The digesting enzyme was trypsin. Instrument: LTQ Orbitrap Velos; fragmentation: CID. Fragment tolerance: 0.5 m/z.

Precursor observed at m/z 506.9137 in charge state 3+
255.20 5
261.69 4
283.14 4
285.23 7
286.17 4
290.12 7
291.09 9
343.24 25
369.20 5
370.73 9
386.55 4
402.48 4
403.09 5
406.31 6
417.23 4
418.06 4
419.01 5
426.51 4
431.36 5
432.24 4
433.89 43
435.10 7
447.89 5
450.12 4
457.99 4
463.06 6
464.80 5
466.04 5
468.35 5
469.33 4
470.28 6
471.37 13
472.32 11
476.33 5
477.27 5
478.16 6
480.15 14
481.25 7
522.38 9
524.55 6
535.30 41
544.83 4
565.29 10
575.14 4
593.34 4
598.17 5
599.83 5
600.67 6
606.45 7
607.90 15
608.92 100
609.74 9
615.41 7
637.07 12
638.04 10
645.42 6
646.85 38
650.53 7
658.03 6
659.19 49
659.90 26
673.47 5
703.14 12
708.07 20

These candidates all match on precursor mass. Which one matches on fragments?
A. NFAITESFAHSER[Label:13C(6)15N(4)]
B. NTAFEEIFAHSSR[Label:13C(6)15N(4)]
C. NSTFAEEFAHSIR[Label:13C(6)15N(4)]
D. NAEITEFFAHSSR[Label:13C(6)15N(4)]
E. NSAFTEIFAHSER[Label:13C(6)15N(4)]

Option C. Matched b and y ions stand at 4 for A, 2 for B, 11 for C, 3 for D and 5 for E.

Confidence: firm, 99%
Ions assigned:
- y4, 522.38
- y5, 593.34
- y6 2+, 370.73
- y9 2+, 535.30
- y10 2+, 608.92
- y11 2+, 659.19
- y12 2+, 703.14
- b4, 450.12